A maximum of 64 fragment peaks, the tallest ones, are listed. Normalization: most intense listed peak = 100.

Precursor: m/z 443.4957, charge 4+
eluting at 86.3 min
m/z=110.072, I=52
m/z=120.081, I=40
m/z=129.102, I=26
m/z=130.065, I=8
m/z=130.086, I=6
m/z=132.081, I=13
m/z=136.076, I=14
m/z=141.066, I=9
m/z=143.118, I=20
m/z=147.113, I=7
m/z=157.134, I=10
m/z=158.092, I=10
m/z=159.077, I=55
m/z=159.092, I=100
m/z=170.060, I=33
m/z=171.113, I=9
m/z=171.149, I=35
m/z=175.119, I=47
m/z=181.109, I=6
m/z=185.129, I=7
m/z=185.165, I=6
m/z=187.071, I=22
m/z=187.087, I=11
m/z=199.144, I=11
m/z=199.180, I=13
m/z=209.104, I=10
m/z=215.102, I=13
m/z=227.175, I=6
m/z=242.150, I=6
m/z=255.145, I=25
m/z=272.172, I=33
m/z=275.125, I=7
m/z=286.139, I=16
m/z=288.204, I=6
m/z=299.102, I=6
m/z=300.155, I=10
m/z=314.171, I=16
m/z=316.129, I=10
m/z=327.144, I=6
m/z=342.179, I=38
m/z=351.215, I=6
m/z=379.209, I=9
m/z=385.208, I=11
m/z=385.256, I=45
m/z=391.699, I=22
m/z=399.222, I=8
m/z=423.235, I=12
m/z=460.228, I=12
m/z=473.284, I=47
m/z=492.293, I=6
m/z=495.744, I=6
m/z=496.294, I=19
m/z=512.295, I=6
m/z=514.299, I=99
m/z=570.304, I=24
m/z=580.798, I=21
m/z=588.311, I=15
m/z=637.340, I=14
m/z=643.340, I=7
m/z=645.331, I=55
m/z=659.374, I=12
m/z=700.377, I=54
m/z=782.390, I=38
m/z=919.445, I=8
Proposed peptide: VVDAILGLAHHGN[+0.9840]GQLR (confidence 99%)
Mods: deamidation on N13; Molecular formula: C77H127N25O23; Error: +0.0 ppm; Share of listed intensity explained: 36%; Bond coverage: 13 of 16; Protein match: Probable cysteine--tRNA ligase, mitochondrial (CARS2, Q9HA77); Organism: Homo sapiens; Precursor neutral mass: 1769.954 Da; Order taken from the database: G7-L8, G14-Q15
Fragment matches: 175.12 = y1; 288.20 = y2; 473.28 = y4; 588.31 = y5; 645.33 = y6; 782.39 = y7; 391.70 = y7++; 919.45 = y8; 460.23 = y8++; 495.74 = y9++; 580.80 = y11++; 637.34 = y12++; 199.14 = b2; 314.17 = b3; 385.21 = b4; 158.09 = y1-NH3; 171.15 = a2; 242.15 = int GLA; 286.14 = int VDA; 300.16 = int DAI; 379.21 = int GLAH; 399.22 = int VDAI; 110.07 = immonium H

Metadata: Sampled organism(s): Homo sapiens. Sample conditions: material: primary fibroblasts; treatment: untreated control; extract: cytoplasmic fraction; method: LC-MS/MS data-dependent, Q Exactive, label-free. Peptides were produced with trypsin as the protease. Peptides were fragmented with HCD.